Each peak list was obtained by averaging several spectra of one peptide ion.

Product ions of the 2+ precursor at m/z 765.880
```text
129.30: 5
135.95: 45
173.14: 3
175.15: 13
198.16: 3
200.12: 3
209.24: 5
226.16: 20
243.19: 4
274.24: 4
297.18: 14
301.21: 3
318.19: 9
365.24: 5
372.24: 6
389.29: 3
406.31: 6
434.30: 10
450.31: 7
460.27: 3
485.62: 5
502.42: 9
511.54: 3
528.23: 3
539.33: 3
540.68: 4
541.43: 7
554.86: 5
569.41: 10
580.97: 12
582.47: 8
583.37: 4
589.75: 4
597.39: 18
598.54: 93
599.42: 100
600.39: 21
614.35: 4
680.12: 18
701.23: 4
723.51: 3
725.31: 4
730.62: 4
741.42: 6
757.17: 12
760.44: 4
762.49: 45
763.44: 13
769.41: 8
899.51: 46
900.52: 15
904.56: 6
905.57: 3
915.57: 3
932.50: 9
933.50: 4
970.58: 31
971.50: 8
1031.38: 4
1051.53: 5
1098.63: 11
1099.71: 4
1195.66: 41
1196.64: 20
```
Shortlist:
1. ATYPQAHYPPMVR (confidence 99%)
Chemical formula: C70H103N19O18S | Theoretical neutral mass: 1529.7449 Da | Share of listed intensity explained: 76% | Bond coverage: 11 of 12
Peaks accounted for: 175.15 = y1, 274.24 = y2, 502.42 = y4, 599.42 = y5, 762.49 = y6, 899.51 = y7, 450.31 = y7(2+), 970.58 = y8, 1098.63 = y9, 1195.66 = y10, 598.54 = y10(2+), 680.12 = y11(2+), 730.62 = y12(2+), 173.14 = b2, 769.41 = b7, 932.50 = b8, 582.47 = y5-NH3, 318.19 = b3-H2O, 614.35 = b6-H2O, 915.57 = b8-NH3, 741.42 = a7, 904.56 = a8, 757.17 = prec-H2O(2+), 135.95 = Y immonium, 600.39 = y5 13C, 763.44 = y6 13C, 900.52 = y7 13C, 933.50 = b8 13C, 971.50 = y8 13C, 1099.71 = y9 13C, 1196.64 = y10 13C

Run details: Derived from Zea mays. The fragments were produced by HCD. MS2 resolution: low (0.5 m/z tolerance).